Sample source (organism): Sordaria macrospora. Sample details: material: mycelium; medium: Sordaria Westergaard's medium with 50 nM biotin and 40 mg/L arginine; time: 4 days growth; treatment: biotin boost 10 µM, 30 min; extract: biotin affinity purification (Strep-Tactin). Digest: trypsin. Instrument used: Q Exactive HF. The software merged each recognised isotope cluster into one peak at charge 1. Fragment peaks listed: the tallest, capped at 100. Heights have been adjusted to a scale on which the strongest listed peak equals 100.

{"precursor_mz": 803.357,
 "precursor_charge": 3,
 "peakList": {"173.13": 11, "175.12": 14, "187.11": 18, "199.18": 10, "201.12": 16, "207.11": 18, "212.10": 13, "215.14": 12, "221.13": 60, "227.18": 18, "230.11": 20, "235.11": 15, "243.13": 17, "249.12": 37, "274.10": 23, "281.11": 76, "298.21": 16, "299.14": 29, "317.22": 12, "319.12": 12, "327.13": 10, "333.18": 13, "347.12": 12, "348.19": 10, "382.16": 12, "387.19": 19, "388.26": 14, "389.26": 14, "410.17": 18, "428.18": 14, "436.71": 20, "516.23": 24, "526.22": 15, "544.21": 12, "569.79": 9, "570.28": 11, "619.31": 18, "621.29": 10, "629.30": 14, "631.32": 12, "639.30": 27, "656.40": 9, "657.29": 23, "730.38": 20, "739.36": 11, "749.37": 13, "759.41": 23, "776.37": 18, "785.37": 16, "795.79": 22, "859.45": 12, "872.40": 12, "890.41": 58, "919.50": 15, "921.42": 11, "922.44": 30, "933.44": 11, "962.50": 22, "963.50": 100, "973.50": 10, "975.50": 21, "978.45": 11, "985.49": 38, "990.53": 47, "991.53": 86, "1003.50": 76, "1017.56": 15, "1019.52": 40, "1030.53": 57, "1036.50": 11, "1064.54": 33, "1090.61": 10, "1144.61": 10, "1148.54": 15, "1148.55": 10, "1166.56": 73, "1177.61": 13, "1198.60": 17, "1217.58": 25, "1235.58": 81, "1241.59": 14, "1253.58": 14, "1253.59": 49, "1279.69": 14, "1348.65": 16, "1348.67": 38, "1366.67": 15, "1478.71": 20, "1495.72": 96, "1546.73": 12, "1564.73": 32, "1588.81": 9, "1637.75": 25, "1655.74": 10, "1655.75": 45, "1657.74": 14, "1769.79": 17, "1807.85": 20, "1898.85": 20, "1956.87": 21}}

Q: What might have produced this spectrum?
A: ETSHALHNLYSLEC(+57.02)WGGATFD
Estimated confidence: high

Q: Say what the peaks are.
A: 212.10 int(GAT-H2O) | 230.11 int(GAT) | 281.11 y2 | 382.16 y3 | 436.71 b8-H2O²⁺ | 526.22 b5 | 621.29 b6-H2O | 639.30 b6 | 739.36 b13-H2O²⁺ | 776.37 b7 | 872.40 b8-H2O | 890.41 b8 | 921.42 b15²⁺ | 975.50 a9 | 978.45 b17²⁺ | 985.49 b9-H2O | 1003.50 b9 | 1148.55 b10-H2O | 1166.56 b10 | 1235.58 b11-H2O | 1253.59 b11 | 1348.67 b12-H2O | 1366.67 b12 | 1478.71 b13-NH3 | 1495.72 b13 | 1637.75 b14-H2O | 1655.75 b14 | 1769.79 y15 | 1898.85 b16

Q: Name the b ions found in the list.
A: b5, b6, b7, b8, b9, b10, b11, b12, b13, b14, b15, b16 and b17.

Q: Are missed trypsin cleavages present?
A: Count: 0.